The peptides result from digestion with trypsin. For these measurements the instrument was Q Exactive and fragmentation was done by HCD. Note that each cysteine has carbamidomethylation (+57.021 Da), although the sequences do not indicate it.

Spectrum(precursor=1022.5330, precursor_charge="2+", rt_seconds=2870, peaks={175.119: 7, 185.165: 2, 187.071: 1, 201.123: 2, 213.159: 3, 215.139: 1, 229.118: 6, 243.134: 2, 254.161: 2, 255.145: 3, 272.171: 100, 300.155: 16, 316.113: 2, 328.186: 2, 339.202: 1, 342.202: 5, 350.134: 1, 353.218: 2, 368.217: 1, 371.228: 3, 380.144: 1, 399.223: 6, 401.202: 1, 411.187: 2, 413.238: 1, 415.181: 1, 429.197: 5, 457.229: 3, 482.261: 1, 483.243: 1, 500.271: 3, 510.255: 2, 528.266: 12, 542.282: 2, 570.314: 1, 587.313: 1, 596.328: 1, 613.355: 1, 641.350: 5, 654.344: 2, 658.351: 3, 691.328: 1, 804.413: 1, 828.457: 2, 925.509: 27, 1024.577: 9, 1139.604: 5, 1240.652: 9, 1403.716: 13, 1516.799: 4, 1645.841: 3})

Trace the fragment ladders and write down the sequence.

From precursor m/z 1022.5330 and charge 2+, the neutral mass comes to 2043.051 Da.

y-ion ladder, read starting at the C-terminus, from H2O plus a proton (19.018):
y1 175.119: +156.101 = R
y2 272.171: +97.052 = P
y(n) 587.313: +315.142 = a gap (residues unknown)
y(n) 658.351: +71.038 = A
y(n) 828.457: +170.106 = maybe A + V, or G + L/I; order not shown
y(n) 925.509: +97.052 = P
y(n) 1024.577: +99.068 = V
y(n) 1139.604: +115.027 = D
y(n) 1240.652: +101.048 = T
y(n) 1403.716: +163.064 = Y
y(n) 1516.799: +113.083 = L/I
y(n) 1645.841: +129.042 = E
Intact peptide (MH+) less the final y ion: 398.22 = a gap (residues unknown)

With a proton (1.007) as the starting point, the b ladder from the N-terminus reads:
b(n) 187.071: +186.064 = maybe W, or A + D, or E + G; order not shown
b(n) 300.155: +113.084 = L/I
b(n) 399.223: +99.068 = V
b(n) 528.266: +129.043 = E
b(n) 641.350: +113.084 = L/I
b(n) 804.413: +163.063 = Y

Combined: <gap 186.064>LVELYTDVP<gap 170.106>A<gap 315.142>PR. These steps give only the mass of each gap. L stands for leucine or isoleucine, which have the same mass.

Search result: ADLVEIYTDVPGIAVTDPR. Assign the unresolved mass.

AD weighs 186.064, for the gap of 186.064.
GI weighs 170.106, for the gap of 170.106.
VTD weighs 315.143, for the gap of 315.142.
Total: 2043.052 Da calculated, 2043.051 Da from the precursor.

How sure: 99%
Explained peaks: y1 175.119, y2 272.171, y5 587.313, y6 658.351, y8 828.457, y9 925.509, y10 1024.577, y11 1139.604, y12 1240.652, y13 1403.716, y14 1516.799, y15 1645.841, b2 187.071, b3 300.155, b4 399.223, b5 528.266, b6 641.350, b7 804.413, y2-18 254.161, y2-17 255.145, b5-18 510.255, a4 371.228, a5 500.271, a6 613.355, int. LV-28 185.165, int. VT 201.123, int. LV 213.159, int. EI-28 215.139, int. DL 229.118, int. EI 243.134, int. DLV 328.186, int. PGIA 339.202, int. LVE 342.202, int. YTD 380.144, int. DLVE 457.229